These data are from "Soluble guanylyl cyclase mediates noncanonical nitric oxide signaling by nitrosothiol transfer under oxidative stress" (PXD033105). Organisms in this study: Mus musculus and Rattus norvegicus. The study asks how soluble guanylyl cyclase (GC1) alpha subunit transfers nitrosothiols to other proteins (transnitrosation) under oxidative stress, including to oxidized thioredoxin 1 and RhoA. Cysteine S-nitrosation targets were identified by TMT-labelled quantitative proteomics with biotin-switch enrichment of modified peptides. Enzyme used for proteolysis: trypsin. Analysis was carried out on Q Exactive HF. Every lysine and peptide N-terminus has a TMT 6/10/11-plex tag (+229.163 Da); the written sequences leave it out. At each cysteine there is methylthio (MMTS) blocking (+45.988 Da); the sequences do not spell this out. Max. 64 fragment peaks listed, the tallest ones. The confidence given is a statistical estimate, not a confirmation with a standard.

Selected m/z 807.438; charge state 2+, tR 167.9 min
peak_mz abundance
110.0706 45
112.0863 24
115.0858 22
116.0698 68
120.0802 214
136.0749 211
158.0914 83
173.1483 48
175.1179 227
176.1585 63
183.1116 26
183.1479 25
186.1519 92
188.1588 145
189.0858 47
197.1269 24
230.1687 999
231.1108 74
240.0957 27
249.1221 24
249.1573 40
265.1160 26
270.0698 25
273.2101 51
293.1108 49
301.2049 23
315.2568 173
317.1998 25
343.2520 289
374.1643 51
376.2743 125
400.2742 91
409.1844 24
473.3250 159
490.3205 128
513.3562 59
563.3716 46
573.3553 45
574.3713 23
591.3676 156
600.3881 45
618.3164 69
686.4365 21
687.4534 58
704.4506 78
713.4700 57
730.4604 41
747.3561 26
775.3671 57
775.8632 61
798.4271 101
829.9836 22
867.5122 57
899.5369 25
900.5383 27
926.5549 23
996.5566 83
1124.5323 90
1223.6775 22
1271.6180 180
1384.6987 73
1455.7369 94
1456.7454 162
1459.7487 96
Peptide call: LFTLYEQVSER
Est. probability: 99%
Alternative assignments: none
Modified residues: only the fixed ones | Molecular formula: C71[13C]4H117N16[15N]O22 | Theoretical neutral mass: 1612.8664 Da
Assignments:
175.1179 → y1 +R
618.3164 → y5
747.3561 → y6 +E
1271.6180 → y10
343.2520 → b1 +L
490.3205 → b2 +F
591.3676 → b3 +T
704.4506 → b4 +L
867.5122 → b5 +Y
996.5566 → b6 +E
1223.6775 → b8 +QV
158.0914 → y1-NH3
374.1643 → y3-NH3
573.3553 → b3-H2O
686.4365 → b4-H2O
315.2568 → a1
563.3716 → a3
798.4271 → parent-H2O 2+
112.0863 → immonium R-NH3
120.0802 → immonium F
136.0749 → immonium Y
230.1687 → cleaved tag